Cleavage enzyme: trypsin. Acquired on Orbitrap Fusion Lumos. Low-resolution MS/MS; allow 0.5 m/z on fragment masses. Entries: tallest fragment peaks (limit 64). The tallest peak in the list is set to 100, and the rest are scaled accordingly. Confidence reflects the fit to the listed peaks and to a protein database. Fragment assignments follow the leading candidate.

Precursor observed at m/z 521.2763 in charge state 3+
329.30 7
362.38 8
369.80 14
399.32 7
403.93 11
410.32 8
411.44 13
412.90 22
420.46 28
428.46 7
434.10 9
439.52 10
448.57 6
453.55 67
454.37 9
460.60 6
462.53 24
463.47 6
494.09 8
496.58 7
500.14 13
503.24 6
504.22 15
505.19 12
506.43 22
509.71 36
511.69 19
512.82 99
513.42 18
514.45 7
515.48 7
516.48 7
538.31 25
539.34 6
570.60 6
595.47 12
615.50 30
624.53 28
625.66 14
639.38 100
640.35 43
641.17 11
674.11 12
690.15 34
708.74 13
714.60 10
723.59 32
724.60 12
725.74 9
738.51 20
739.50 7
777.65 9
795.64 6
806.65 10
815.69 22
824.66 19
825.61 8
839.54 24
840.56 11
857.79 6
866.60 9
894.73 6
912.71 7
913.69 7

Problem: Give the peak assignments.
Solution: 538.31 -> y4+, 639.38 -> y5+ +T, 738.51 -> y6+ +V, 369.80 -> y6++, 839.54 -> y7+ +T, 420.46 -> y7++, 624.53 -> b6+, 723.59 -> b7+ +V, 362.38 -> b7++, 824.66 -> b8+ +T, 412.90 -> b8++, 462.53 -> b9++ +V, 512.82 -> b10++ +T, 570.60 -> b11++ +D, 806.65 -> b8-H2O+, 403.93 -> b8-H2O++, 453.55 -> b9-H2O++, 708.74 -> b13++ or y13-H2O++, 539.34 -> y4+ isotope, 625.66 -> b6+ isotope, 640.35 -> y5+ isotope, 724.60 -> b7+ isotope, 739.50 -> y6+ isotope, 825.61 -> b8+ isotope, 840.56 -> y7+ isotope

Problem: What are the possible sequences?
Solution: KPEVGIVTVTDEM(ox)K
Confidence in the match: almost certain
Could also be: nothing close

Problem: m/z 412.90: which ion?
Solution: The annotation at m/z 412.90 is b8++, which stands for the first 8 residues (KPEVGIVT), charge 2+.

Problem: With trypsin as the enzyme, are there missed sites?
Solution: No missed sites.

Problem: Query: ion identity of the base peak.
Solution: That peak, m/z 639.38, is y5+: the last 5 residues (TDEMK), charge 1+.